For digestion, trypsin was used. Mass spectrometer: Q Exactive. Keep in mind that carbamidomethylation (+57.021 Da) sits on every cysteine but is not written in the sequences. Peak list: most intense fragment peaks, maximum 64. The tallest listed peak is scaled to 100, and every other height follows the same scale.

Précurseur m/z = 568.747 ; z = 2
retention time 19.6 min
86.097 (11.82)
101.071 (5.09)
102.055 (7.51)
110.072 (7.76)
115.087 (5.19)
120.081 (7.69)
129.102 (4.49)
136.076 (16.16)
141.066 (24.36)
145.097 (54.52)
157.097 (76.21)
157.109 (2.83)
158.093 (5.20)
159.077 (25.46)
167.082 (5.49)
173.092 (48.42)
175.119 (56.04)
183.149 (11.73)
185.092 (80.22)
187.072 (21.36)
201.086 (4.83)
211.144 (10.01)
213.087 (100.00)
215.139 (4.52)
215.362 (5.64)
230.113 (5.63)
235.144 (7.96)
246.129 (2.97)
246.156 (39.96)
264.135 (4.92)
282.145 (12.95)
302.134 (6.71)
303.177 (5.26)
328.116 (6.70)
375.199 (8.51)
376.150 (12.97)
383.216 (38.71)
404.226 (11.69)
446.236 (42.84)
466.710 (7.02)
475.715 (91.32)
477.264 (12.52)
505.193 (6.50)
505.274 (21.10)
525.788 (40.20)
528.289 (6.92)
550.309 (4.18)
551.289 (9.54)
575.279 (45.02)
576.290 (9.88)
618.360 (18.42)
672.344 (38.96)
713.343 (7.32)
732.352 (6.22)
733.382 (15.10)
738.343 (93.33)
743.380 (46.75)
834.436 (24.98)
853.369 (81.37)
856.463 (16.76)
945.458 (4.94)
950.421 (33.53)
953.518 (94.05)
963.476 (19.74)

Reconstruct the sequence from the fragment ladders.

The neutral mass calculated from the precursor m/z 568.747 and charge 2+ is 1135.479 Da.

With water plus a proton (19.018) as the starting point, the y ladder from the C-terminus reads:
y1 175.119: +156.101 = R
y2 246.156: +71.037 = A
y3 375.199: +129.043 = E
y4 446.236: +71.037 = A
y5 575.279: +129.043 = E
y6 738.343: +163.064 = Y
y7 853.369: +115.026 = D
y8 950.421: +97.052 = P
Last y -> MH+ (whole peptide): 186.07 = perhaps W, or A + D, or E + G (order unknown)

The steps fix <gap 186.07>PDYEAEAR, where a mass stands for residues that they leave open.

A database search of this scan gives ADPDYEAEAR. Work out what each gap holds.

186.07 Da is AD, whose residues add up to 186.064.
Total: 1135.478 Da calculated, 1135.479 Da from the precursor.

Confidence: 99%
What each peak is: {"y1": 175.119, "y2": 246.156, "y3": 375.199, "y4": 446.236, "y5": 575.279, "y6": 738.343, "y7": 853.369, "y8": 950.421, "y8^2": 475.715, "b2": 187.072, "y1-H2O": 157.109, "y1-NH3": 158.093, "y8-H2O^2": 466.710, "a2": 159.077, "int DPD": 328.116, "int PDY": 376.150, "int PDYE": 505.193, "E immonium": 102.055, "Y immonium": 136.076}
Another precursor seems to contribute: SPPLAGSPQGAR, 2+, precursor 569.30. Ions: b2 185.092, b3 282.145, y3 303.177, y5 528.289, y7 672.344, y8 743.380, y9 856.463, y10 953.518